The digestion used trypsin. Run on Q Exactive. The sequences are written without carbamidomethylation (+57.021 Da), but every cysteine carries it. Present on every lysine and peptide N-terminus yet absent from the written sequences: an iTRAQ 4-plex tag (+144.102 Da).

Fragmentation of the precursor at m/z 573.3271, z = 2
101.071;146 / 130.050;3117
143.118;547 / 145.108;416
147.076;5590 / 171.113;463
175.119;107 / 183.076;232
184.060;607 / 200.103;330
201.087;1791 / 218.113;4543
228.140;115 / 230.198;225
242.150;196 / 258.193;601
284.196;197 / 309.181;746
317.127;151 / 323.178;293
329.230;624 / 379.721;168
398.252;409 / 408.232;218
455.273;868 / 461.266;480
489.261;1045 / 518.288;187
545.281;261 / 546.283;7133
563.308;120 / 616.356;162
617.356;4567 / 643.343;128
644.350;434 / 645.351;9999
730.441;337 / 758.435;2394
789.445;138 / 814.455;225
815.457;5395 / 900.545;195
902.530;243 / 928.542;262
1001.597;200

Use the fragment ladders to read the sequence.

Precursor at m/z 573.3271 and 2+, hence neutral mass 1144.640 Da.

For the b series, read from the N-terminus and start from a proton (1.007):
b1 258.193: +257.186 = L/I with the terminal +144.10
b2 329.230: +71.037 = A
b3 489.261: +160.031 = C(+57.02)
b4 546.283: +57.022 = G
b5 645.351: +99.068 = V
b6 758.435: +113.084 = L/I
b7 815.457: +57.022 = G
b8 928.542: +113.085 = L/I
From: last b ion; to: whole peptide (MH+ - H2O); difference: 199.09 = a gap consistent with A + Q

Result: LACGVLGL<199.09>, incomplete where a mass is shown. Mass does not tell L from I, so L stands for either.

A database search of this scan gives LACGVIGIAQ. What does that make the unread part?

AQ accounts for the 199.09 gap (calc. 199.096).
Its calculated mass is 1144.640 Da, and the precursor gives 1144.640.

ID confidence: firm, 99%
Fragment ions: 101.071 imm(Q), 130.050 y1-NH3+, 143.118 internal-IG-CO, 145.108 intact tag, 147.076 y1+, 171.113 internal-IG, 200.103 y2-H2O+, 201.087 y2-NH3+, 218.113 y2+, 230.198 a1+, 242.150 internal-GIA, 258.193 b1+, 284.196 internal-IGI, 317.127 internal-CGV, 329.230 b2+, 461.266 a3+, 489.261 b3+, 518.288 a4+, 546.283 b4+, 617.356 a5+, 645.351 b5+, 730.441 a6+, 758.435 b6+, 815.457 b7+, 900.545 a8+, 928.542 b8+